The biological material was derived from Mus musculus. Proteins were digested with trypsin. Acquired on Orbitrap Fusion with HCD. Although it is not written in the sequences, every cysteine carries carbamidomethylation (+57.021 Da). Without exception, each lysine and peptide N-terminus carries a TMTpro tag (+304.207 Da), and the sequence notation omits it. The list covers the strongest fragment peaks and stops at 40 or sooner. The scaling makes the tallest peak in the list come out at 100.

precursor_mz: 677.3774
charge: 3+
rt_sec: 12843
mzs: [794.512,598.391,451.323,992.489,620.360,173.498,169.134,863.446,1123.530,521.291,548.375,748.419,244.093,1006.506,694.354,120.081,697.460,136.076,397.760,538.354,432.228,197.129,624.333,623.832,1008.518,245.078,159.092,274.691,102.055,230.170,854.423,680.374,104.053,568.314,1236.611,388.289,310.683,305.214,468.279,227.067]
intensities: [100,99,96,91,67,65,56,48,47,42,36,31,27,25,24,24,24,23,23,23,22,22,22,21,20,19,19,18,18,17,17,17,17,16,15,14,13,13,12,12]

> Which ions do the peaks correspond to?
451.323 y1 +K | 598.391 y2 +F | 697.460 y3 +V | 794.512 y4 +P | 397.760 y4++ | 521.291 b2 +SE | 620.360 b3 +V | 748.419 b4 +Q | 863.446 b5 +D | 992.489 b6 +E | 1123.530 b7 +M | 1236.611 b8 +L | 169.134 int PV-CO | 197.129 int PV | 227.067 int DE-H2O | 244.093 int QD | 245.078 int DE | 102.055 imm. E | 104.053 imm. M | 120.081 imm. F | 305.214 whole tag

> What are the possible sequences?
SEVQDEMLPVFK
Reliability: 0.99
Competing matches: none found